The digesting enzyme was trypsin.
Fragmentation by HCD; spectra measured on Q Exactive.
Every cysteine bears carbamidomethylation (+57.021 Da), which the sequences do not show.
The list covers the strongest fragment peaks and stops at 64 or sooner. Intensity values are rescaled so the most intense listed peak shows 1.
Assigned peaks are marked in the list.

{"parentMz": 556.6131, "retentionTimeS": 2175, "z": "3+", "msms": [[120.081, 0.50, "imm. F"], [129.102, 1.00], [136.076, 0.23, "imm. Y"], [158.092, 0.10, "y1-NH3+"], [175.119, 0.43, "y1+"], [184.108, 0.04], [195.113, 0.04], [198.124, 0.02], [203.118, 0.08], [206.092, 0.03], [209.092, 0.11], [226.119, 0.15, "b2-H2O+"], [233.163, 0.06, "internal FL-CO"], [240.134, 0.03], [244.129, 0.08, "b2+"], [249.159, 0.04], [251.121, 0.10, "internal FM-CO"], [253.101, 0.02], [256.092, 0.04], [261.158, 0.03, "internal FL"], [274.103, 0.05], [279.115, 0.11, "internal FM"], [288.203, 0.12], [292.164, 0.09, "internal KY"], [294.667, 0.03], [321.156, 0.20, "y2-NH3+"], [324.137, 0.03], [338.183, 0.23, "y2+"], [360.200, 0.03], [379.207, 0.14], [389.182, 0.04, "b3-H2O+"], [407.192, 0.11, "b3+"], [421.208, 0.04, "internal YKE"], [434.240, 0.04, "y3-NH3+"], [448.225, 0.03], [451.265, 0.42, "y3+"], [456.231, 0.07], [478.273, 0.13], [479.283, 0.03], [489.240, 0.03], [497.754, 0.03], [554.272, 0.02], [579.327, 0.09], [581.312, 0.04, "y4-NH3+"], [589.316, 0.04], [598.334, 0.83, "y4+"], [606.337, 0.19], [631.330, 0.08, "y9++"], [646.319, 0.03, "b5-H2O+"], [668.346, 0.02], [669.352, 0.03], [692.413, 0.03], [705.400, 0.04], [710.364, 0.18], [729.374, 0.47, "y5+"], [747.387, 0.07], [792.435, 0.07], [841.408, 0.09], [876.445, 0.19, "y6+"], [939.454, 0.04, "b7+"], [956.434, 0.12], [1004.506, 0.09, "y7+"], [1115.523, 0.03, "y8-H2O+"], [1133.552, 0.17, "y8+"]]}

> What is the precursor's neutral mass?
Neutral mass: 1666.817 Da; formula: (m/z − 1.00728) × 3.

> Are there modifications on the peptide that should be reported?
No reportable modification.

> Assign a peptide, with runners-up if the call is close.
DKYKEQFMFLYR - very strong

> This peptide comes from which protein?
Deoxyribonuclease (LOC123729672, A0ABM3DRJ5), residues 79 to 90 (shared; other genes: 2).

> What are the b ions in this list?
b2, b3 and b7.

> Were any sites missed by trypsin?
2: after K2 and K4.

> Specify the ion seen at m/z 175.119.
At m/z 175.119 the ion is y1+, which denotes the last residue (R), charge 1+.